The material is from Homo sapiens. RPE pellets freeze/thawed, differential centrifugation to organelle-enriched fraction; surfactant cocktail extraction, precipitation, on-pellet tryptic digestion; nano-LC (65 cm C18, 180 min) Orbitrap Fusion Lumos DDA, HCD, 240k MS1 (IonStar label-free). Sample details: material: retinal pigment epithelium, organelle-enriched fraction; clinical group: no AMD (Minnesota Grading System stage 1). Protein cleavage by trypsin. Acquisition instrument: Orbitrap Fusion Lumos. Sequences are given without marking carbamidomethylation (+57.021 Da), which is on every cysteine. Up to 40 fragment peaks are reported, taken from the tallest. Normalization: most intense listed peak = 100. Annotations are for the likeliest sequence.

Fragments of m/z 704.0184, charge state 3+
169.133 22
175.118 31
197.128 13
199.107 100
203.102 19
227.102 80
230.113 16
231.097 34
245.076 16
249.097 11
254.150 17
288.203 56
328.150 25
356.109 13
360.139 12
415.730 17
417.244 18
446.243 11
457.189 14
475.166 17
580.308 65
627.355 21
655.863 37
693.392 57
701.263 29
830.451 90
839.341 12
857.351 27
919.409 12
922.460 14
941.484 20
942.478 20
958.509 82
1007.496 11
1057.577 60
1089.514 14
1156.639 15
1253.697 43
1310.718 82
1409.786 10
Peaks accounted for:
175.118	y1+ +R
288.203	y2+ +L
417.244	y3+ +E
580.308	y4+ +Y
693.392	y5+ +I
830.451	y6+ +H
415.730	y6++
958.509	y7+ +Q
1057.577	y8+ +V
1156.639	y9+ +V
1253.697	y10+ +P
627.355	y10++
1310.718	y11+ +G
655.863	y11++
1409.786	y12+ +V
942.478	y16++
227.102	b2+ +PE
328.150	b3+ +T
457.189	b4+ +E
701.263	b6+ +ED
857.351	b8+ +VG
941.484	y7-NH3+
839.341	b8-H2O+
199.107	a2+
169.133	int. PV-CO
197.128	int. PV
203.102	int. ET-CO
231.097	int. ET
245.076	int. ED
254.150	int. VGP
360.139	int. ETE
475.166	int. TEED
Peptide call: PETEEDVGPVVQHIYELR
Match confidence: 99%
Elemental formula: C93H144N24O32; Calculated monoisotopic mass: 2109.0378 Da; Precursor error: -2.1 ppm; Matched intensity: 92%; Backbone bonds with an ion: 15 of 17; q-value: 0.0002; Protein match: Integrin alpha-V (ITGAV, P06756); Specificity: one end was not made by the enzyme